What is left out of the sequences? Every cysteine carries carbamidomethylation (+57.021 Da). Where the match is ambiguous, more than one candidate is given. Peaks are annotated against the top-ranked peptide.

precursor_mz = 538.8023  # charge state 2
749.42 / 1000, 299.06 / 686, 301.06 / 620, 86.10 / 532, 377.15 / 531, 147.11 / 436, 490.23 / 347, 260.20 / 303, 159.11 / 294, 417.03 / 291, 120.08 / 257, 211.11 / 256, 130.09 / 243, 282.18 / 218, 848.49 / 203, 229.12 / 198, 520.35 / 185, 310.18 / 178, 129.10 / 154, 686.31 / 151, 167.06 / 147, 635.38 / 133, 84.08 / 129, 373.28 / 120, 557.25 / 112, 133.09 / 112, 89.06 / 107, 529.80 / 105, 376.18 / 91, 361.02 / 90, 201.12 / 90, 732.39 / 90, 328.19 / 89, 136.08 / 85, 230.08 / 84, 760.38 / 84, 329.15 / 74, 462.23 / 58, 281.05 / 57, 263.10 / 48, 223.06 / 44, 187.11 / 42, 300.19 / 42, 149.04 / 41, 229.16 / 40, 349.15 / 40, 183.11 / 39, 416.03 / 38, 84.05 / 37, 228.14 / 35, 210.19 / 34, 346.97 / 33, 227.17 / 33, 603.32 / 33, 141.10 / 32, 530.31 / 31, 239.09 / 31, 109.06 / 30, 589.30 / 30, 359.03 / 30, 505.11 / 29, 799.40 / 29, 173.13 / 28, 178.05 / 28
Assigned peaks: 147.11 (y1) | 260.20 (y2) | 373.28 (y3) | 520.35 (y4) | 635.38 (y5) | 749.42 (y6) | 848.49 (y7) | 229.12 (b2) | 328.19 (b3) | 557.25 (b5) | 129.10 (y1-H2O) | 130.09 (y1-NH3) | 732.39 (y6-NH3) | 211.11 (b2-H2O) | 310.18 (b3-H2O) | 686.31 (b6-H2O) | 799.40 (b7-H2O) | 201.12 (a2) | 300.19 (a3) | 529.80 (precursor-H2O(2+)) | 159.11 (int. SV-CO) | 187.11 (int. SV) | 227.17 (int. LI) | 230.08 (int. ND) | 263.10 (int. DF) | 329.15 (int. VND) | 376.18 (int. DFL) | 377.15 (int. NDF) | 490.23 (int. NDFL) | 84.08 (immonium K-NH3) | 86.10 (immonium L/I) | 120.08 (immonium F)
Leading candidate: [+27.9949]-LSVNDFLIK, probability 0.75 or LS[+27.9949]VNDFLIK, probability 0.15
The fragments leave the site open.
Source protein: Acetyltransferase component of pyruvate dehydrogenase complex (SMACR_09047, A0A8S8ZK53) | Residues: 283-291 | Organism: Sordaria macrospora

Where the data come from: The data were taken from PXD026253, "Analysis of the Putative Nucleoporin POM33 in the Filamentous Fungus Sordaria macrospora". The biological source of the sample is Sordaria macrospora. Sample details: material: mycelium; medium: biomalt maize medium (BMM), liquid; time: 3 days growth; extract: anti-TagRFP-T pulldown, in-gel tryptic digest. Cleaved with trypsin. The instrument used was Q Exactive HF. Fragment peaks have been charge-reduced to 1+ wherever their charge could be determined.